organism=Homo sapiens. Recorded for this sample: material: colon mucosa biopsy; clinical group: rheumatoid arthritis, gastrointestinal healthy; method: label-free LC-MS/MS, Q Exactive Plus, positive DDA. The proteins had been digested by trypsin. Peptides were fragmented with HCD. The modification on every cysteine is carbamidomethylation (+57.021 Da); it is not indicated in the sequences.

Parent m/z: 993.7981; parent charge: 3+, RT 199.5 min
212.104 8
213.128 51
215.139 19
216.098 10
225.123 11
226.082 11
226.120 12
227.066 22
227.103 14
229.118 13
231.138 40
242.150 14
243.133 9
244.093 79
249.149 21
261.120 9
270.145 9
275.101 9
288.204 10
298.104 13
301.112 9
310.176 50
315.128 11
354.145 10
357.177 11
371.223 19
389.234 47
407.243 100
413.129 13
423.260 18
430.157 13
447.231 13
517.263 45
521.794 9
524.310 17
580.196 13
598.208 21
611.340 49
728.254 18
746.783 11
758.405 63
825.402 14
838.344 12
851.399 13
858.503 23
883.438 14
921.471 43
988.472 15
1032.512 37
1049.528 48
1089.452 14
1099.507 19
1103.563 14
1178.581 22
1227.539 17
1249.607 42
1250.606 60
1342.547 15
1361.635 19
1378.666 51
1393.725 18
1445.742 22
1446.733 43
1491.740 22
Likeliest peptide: QDADGQMKELQDQLEAEQYFSTLYK as its M+1 isotope (confidence 90%)
PTMs: none | Molecular formula: C129H196N32O47S | Matched intensity: 54% | Protein match: Rho-associated protein kinase 2 (ROCK2, O75116)
What each peak is: int. TL = 215.14 | a2 = 216.10 | int. EL-H2O = 225.12 | b2-H2O = 226.08 | b2-NH3 = 227.07 | int. LQ = 242.15 | int. EL = 243.13 | b2 = 244.09 | b3-NH3 = 298.10 | int. DGQ = 301.11 | y2 = 310.18 | b3 = 315.13 | int. LQD = 357.18 | b4-NH3 = 413.13 | y3 = 423.26 | b4 = 430.16 | y4 = 524.31 | b6-NH3 = 598.21 | y5 = 611.34 | y6 = 758.41 | y7 = 921.47 | y8-NH3 = 1032.51 | y8 = 1049.53 | y9 = 1178.58 | b11-NH3 = 1227.54 | y10 = 1249.61 | y10 isotope = 1250.61 | b12-NH3 = 1342.55 | y11-NH3 = 1361.64 | y11 = 1378.67 | y12 = 1491.74